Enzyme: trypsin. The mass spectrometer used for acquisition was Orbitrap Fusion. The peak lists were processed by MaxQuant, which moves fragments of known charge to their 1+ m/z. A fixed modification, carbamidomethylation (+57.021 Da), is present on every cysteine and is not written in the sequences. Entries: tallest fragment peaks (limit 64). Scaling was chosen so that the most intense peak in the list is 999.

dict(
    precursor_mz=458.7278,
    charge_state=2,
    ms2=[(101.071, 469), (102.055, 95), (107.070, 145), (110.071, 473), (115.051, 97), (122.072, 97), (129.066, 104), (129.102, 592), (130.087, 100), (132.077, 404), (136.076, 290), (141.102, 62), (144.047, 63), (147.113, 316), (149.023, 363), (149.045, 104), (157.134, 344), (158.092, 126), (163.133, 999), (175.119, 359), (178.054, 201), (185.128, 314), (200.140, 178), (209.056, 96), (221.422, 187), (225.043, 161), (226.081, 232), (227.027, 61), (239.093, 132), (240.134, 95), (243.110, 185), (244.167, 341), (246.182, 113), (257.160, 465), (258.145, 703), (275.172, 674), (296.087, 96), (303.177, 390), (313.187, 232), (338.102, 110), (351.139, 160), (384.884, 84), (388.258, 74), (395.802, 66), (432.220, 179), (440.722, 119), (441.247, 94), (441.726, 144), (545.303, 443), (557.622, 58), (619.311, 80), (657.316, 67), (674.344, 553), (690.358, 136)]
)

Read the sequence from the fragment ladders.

Precursor m/z 458.7278, charge 2+, neutral mass 915.441 Da.

y series, reading in from the C-terminus, initial value water plus a proton (19.018):
y1 175.119: +156.101 = R
y2 303.177: +128.058 = Q
y3 432.220: +129.043 = E
y4 545.303: +113.083 = L/I
y5 674.344: +129.041 = E
Gap from the last y ion to MH+: 242.10 = possibly N + Q (order not shown)

Together the steps give [242.10 Da]ELEQR, with each open stretch written as its mass. Any L could be I.

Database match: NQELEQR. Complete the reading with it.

- NQ: calculated 242.102, observed 242.10
Calculated mass 915.441 Da; observed 915.441 Da.

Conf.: 0.99
Marked peaks: 101.071 [immonium Q], 102.055 [immonium E], 158.092 [y(1)-NH3], 175.119 [y(1)], 226.081 [b(2)-NH3], 243.110 [b(2)], 303.177 [y(2)], 432.220 [y(3)], 545.303 [y(4)], 657.316 [y(5)-NH3], 674.344 [y(5)]